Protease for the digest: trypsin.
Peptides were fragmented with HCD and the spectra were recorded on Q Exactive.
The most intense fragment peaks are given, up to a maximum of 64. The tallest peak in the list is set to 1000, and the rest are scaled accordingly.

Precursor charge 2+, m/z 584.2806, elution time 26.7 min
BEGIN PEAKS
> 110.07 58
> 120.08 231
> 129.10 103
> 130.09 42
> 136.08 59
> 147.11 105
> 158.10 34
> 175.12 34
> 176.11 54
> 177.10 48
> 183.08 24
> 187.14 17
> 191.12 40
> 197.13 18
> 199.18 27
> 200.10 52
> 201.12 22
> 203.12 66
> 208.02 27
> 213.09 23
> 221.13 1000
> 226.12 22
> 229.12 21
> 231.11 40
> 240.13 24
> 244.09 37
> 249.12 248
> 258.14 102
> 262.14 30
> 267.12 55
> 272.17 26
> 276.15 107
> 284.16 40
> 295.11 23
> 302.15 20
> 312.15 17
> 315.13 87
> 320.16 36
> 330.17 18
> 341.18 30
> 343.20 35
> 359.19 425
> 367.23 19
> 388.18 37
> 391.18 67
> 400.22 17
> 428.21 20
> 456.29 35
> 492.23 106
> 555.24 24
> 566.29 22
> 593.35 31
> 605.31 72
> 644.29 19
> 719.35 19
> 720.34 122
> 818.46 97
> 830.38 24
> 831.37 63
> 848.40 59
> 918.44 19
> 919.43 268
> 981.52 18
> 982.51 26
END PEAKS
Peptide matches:
* TFAQDLTDQ(deam)K: confident
Modified residues: deamidation on Q9; Calculated mass: 1166.5455 Da; Share of listed intensity explained: 66%; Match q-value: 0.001; Order not shown by the fragments: T1-F2
Identified fragments:
immonium F: 120.08
y1-H2O: 129.10
y1-NH3: 130.09
y1: 147.11
int. AQ: 200.10
int. DL-CO: 201.12
a2: 221.13
int. DL: 229.12
b2-H2O: 231.11
int. QD: 244.09
b2: 249.12
y2-H2O: 258.14
y2: 276.15
b3-H2O: 302.15
int. DLT-H2O: 312.15
int. AQD: 315.13
b3: 320.16
int. DLT: 330.17
y3: 391.18
int. AQDL: 428.21
y4: 492.23
y5: 605.31
y6: 720.34
y7-H2O: 830.38
y7-NH3: 831.37
y7: 848.40
y8: 919.43